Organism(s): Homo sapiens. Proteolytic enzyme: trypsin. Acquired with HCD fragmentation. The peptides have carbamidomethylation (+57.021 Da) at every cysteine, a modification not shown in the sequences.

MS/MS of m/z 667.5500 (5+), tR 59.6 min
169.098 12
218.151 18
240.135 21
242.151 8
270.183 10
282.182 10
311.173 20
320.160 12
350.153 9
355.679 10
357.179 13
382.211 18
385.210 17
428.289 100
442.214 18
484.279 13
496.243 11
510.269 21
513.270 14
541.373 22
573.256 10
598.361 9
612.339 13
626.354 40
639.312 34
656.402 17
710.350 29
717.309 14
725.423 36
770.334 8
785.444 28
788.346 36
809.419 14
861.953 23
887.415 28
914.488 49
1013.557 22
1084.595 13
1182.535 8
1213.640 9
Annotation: y2+ 218.151, y4+ 428.289, y5+ 541.373, y6+ 656.402, y7+ 785.444, y8+ 914.488, y9+ 1013.557, y10+ 1084.595, y11+ 1213.640, y17++ 861.953, b2+ 242.151, b3+ 357.179, b5+ 513.270, b6+ 626.354, b7+ 725.423, b5-NH3+ 496.243, a6+ 598.361, int. PA 169.098, int. PAA 240.135, int. VGL 270.183, int. PIA 282.182, int. PAAA 311.173, int. PAAAA 382.211, int. DVGL 385.210, int. PMGGV 442.214, int. PAAAAQ 510.269, int. PMGGVM 573.256
Leading candidate: IQDVGLVPMGGVMSGAVPAAAAQEAVEEDIPIAK (probable, 90%)
PTMs: none | Theoretical neutral mass: 3332.6996 Da | Share of listed intensity explained: 72% | Measured neutral mass: 3332.714 Da | Order not fixed by the main ion series: I1-Q2, V4-G5, P8-V17, P18-Q23, P31-I32, A33-K34